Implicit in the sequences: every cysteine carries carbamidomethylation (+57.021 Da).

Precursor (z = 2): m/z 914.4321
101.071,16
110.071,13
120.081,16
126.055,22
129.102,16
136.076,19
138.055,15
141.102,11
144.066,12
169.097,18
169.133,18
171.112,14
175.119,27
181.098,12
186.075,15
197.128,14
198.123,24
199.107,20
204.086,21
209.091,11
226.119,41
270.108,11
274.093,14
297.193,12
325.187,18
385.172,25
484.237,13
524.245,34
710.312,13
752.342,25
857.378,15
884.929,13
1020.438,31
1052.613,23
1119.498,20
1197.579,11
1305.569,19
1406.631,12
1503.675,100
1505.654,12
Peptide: not identified

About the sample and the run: The biological material was derived from Mus musculus. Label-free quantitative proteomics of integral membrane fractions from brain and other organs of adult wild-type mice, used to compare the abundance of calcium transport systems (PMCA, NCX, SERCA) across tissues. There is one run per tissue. Digest: trypsin.